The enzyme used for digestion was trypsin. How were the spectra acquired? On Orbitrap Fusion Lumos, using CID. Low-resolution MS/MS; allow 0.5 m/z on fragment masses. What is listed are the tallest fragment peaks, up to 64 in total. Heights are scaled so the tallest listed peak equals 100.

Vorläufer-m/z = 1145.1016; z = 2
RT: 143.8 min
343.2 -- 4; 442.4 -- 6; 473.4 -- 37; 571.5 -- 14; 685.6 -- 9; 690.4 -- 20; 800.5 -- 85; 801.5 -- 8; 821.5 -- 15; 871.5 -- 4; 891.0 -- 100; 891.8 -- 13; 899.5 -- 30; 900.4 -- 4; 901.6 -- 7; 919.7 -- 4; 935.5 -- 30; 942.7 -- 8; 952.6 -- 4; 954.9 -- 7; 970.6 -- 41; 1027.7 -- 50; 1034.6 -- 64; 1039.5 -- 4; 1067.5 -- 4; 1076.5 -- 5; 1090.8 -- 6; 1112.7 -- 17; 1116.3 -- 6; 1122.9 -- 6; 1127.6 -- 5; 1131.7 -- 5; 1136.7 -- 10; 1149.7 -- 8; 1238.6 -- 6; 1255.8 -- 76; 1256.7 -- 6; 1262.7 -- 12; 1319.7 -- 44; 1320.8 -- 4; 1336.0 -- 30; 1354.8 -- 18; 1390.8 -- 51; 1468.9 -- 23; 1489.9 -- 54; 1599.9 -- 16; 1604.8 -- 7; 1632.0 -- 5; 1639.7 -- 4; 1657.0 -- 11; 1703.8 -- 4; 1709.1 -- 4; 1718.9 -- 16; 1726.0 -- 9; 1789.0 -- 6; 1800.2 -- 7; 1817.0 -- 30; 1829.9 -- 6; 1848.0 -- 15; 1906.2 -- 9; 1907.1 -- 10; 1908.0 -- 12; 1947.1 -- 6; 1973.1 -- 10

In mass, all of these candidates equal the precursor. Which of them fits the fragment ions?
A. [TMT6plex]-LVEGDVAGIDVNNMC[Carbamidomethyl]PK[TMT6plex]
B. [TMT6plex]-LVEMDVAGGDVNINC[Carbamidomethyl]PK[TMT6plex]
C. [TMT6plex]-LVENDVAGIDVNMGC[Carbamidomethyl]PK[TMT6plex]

Option: C; peptide: [TMT6plex]-LVENDVAGIDVNMGC[Carbamidomethyl]PK[TMT6plex]. Matched b and y fragment ions: 11 for A, 9 for B and 28 for C.

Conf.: 99%
Interpreted peaks: 473.4 y2+ +PK[TMT6plex], 690.4 y4+ +GC[Carbamidomethyl], 821.5 y5+ +M, 935.5 y6+ +N, 1034.6 y7+ +V, 1149.7 y8+ +D, 1262.7 y9+ +I, 1319.7 y10+ +G, 1390.8 y11+ +A, 1489.9 y12+ +V, 1604.8 y13+ +D, 1718.9 y14+ +N, 1848.0 y15+ +E, 1947.1 y16+ +V, 343.2 b1+ +[TMT6plex]-L, 442.4 b2+ +V, 571.5 b3+ +E, 685.6 b4+ +N, 800.5 b5+ +D, 899.5 b6+ +V, 970.6 b7+ +A, 1027.7 b8+ +G, 1255.8 b10+ +ID, 1354.8 b11+ +V, 1468.9 b12+ +N, 1599.9 b13+ +M, 1657.0 b14+ +G, 1817.0 b15+ +C[Carbamidomethyl], 1131.7 y8-H2O+, 1829.9 y15-H2O+, 952.6 b7-H2O+, 1122.9 b9-H2O+, 1238.6 b10-NH3+, 871.5 a6+, 942.7 a7+, 1112.7 a9+, 1789.0 a15+, 801.5 b5+ M+1, 900.4 b6+ M+1, 1256.7 b10+ M+1, 1320.8 y10+ M+1